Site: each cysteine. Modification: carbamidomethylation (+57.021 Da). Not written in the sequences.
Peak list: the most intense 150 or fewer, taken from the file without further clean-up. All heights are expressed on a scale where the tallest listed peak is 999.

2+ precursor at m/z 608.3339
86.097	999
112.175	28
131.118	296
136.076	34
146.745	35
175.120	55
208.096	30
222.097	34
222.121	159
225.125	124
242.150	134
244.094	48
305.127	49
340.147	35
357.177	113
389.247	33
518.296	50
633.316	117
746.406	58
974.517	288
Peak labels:
m/z 175.120: y1 +R
m/z 389.247: y3 +TL
m/z 518.296: y4 +E
m/z 633.316: y5 +D
m/z 746.406: y6 +I
m/z 974.517: y8 +DL
m/z 242.150: b2 +LQ
m/z 357.177: b3 +D
m/z 225.125: b2-NH3
m/z 340.147: b3-NH3
m/z 244.094: internal-QD
m/z 86.097: imm(L/I)
Candidate peptides:
- LQDLIDETLR | almost certain
PTMs: none
Monoisotopic mass: 1214.6507 Da
Precursor mass error: +2.1 ppm
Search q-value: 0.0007
Organism: Sordaria macrospora
Measured neutral mass: 1214.653 Da

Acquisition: Source organism: Sordaria macrospora. The sample: material: mycelium, biotin affinity-enriched proteins; medium: Biomalt maize medium. Protease: trypsin. Measurements were performed with Q Exactive HF as the instrument. The peak lists were processed by MaxQuant, which moves fragments of known charge to their 1+ m/z.